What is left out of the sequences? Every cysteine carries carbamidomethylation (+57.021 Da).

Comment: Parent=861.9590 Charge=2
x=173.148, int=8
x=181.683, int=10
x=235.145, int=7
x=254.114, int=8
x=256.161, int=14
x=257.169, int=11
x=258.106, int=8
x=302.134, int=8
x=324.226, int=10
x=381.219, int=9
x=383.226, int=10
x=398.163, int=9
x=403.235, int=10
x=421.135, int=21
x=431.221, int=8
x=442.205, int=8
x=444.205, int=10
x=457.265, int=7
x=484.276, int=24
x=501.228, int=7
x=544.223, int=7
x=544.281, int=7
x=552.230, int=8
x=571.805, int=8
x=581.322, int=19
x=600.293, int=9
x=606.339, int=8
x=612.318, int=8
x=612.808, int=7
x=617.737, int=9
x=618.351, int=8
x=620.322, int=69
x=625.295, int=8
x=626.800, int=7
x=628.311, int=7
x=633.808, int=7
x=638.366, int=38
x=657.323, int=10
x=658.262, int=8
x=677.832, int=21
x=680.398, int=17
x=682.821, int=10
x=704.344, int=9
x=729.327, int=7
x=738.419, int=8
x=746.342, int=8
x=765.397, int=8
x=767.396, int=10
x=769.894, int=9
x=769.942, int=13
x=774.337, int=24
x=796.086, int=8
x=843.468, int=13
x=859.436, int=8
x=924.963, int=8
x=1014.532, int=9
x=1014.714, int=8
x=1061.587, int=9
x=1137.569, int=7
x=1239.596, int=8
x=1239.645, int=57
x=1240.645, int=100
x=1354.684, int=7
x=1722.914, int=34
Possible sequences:
1. AIALDPQGNYVSLFSK (0.99)
Modifications: none; Chemical formula: C79H123N19O24; Calculated monoisotopic mass: 1721.8988 Da; Mass error: +2.7 ppm; Bonds covered: 9 of 15; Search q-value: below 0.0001; Source protein: Sterol regulatory element-binding protein cleavage-activating protein (scp1, O43043); Position in protein: 644-659; Neutral mass: 1721.903 Da; Stretches of unproven order: A1-I2, G8-N9, V11-L13, F14-K16
Matched peaks:
x=173.148, int=8, label=n/a
x=181.683, int=10, label=n/a
x=235.145, int=7, label=n/a
x=254.114, int=8, label=n/a
x=256.161, int=14, label=b3
x=257.169, int=11, label=n/a
x=258.106, int=8, label=n/a
x=302.134, int=8, label=n/a
x=324.226, int=10, label=n/a
x=381.219, int=9, label=y3
x=383.226, int=10, label=n/a
x=398.163, int=9, label=n/a
x=403.235, int=10, label=n/a
x=421.135, int=21, label=n/a
x=431.221, int=8, label=n/a
x=442.205, int=8, label=n/a
x=444.205, int=10, label=n/a
x=457.265, int=7, label=n/a
x=484.276, int=24, label=b5
x=501.228, int=7, label=n/a
x=544.223, int=7, label=n/a
x=544.281, int=7, label=n/a
x=552.230, int=8, label=n/a
x=571.805, int=8, label=y10²⁺
x=581.322, int=19, label=b6
x=600.293, int=9, label=n/a
x=606.339, int=8, label=n/a
x=612.318, int=8, label=n/a
x=612.808, int=7, label=n/a
x=617.737, int=9, label=n/a
x=618.351, int=8, label=n/a
x=620.322, int=69, label=y11²⁺
x=625.295, int=8, label=n/a
x=626.800, int=7, label=n/a
x=628.311, int=7, label=n/a
x=633.808, int=7, label=n/a
x=638.366, int=38, label=n/a
x=657.323, int=10, label=n/a
x=658.262, int=8, label=n/a
x=677.832, int=21, label=y12²⁺
x=680.398, int=17, label=y6
x=682.821, int=10, label=n/a
x=704.344, int=9, label=n/a
x=729.327, int=7, label=n/a
x=738.419, int=8, label=n/a
x=746.342, int=8, label=n/a
x=765.397, int=8, label=n/a
x=767.396, int=10, label=n/a
x=769.894, int=9, label=y14²⁺
x=769.942, int=13, label=n/a
x=774.337, int=24, label=n/a
x=796.086, int=8, label=n/a
x=843.468, int=13, label=y7
x=859.436, int=8, label=n/a
x=924.963, int=8, label=n/a
x=1014.532, int=9, label=y9
x=1014.714, int=8, label=n/a
x=1061.587, int=9, label=n/a
x=1137.569, int=7, label=n/a
x=1239.596, int=8, label=n/a
x=1239.645, int=57, label=y11
x=1240.645, int=100, label=n/a
x=1354.684, int=7, label=y12
x=1722.914, int=34, label=prec

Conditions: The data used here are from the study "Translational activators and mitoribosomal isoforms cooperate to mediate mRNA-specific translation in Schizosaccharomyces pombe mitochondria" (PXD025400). Source organism: Schizosaccharomyces pombe 927. Sample conditions: material: mitochondria; extract: anti-cMyc immunoprecipitate. Protein digestion was performed with trypsin. The instrument used was timsTOF Pro.